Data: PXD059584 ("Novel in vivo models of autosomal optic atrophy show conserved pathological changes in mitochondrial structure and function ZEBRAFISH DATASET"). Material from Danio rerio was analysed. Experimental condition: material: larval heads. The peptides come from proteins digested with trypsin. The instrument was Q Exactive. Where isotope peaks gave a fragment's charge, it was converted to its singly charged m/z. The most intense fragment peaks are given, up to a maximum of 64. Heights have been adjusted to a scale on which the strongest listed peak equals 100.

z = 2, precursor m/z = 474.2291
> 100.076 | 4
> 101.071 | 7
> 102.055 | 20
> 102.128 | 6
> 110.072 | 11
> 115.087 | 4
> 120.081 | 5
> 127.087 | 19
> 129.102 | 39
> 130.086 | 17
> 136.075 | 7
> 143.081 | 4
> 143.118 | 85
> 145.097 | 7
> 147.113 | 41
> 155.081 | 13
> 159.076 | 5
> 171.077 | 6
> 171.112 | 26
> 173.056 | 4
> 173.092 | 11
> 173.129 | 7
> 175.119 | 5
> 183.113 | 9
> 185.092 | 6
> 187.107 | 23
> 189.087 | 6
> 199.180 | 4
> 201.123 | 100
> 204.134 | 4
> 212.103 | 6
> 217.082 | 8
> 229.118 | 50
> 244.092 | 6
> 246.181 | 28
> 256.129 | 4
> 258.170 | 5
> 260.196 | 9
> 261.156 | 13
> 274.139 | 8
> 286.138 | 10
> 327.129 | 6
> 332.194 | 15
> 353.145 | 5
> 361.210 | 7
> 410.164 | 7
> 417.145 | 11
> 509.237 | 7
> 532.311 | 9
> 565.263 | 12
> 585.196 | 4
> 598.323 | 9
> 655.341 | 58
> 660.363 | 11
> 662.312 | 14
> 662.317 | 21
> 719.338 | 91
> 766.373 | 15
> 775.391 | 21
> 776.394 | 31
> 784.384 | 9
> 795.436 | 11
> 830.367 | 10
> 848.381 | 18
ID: VEGPGM(ox)DVK
ID confidence: 99%
Formula: C39H66N10O15S | Precursor error: +0.7 ppm | Matched intensity: 53% | Backbone bonds with an ion: 7 of 8 | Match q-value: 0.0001 | From protein: AHNAK nucleoprotein (ahnak, F1QZ50) | Stretches of unproven order: G5-M6
Annotation: 147.113 y1, 246.181 y2, 361.210 y3, 565.263 y5, 662.317 y6, 719.338 y7, 848.381 y8, 229.118 b2, 286.138 b3, 129.102 y1-H2O, 130.086 y1-NH3, 598.323 y6-CH4SO, 655.341 y7-CH4SO, 784.384 y8-CH4SO, 830.367 y8-H2O, 201.123 a2, 212.103 internal GPG, 417.145 internal PGM(ox)D, 102.055 immonium E